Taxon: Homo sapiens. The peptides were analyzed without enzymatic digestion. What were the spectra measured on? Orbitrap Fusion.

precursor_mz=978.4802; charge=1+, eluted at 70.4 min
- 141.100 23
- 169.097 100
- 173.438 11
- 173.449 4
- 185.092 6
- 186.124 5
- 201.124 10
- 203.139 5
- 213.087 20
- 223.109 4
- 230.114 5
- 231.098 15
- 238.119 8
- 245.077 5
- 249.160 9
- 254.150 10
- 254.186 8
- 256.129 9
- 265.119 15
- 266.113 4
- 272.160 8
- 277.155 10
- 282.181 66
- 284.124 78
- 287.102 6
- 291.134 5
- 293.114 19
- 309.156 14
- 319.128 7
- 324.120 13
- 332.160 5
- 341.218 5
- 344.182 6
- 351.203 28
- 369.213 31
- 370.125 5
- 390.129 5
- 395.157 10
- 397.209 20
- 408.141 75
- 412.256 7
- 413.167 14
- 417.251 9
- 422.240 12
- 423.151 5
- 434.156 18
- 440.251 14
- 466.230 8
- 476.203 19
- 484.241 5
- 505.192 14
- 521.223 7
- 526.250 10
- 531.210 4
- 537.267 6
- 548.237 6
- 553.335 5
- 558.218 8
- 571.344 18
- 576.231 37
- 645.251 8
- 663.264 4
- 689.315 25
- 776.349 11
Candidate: YEDPALSAI
Estimated confidence: very high, 99%
Mods: none | Molecular formula: C44H67N9O16 | Calculated mass: 977.4706 Da | Mass error: +2.4 ppm | Matched intensity: 49% | Species: Homo sapiens | Precursor neutral mass: 977.473 Da | Residues the ladder does not order: Y1-E2, A8-I9
What each peak is: y2+ (203.139), a2+ (265.119), y3-H2O+ (272.160), int. PAL (282.181), int. DPA (284.124), b2+ (293.114), int. PALS (369.213), int. DPAL (397.209), b3+ (408.141), int. EDPA (413.167), int. PALSA (440.251), b4+ (505.192), a5+ (548.237), y6-H2O+ (553.335), b5-H2O+ (558.218), y6+ (571.344), b5+ (576.231), b6+ (689.315), b7+ (776.349)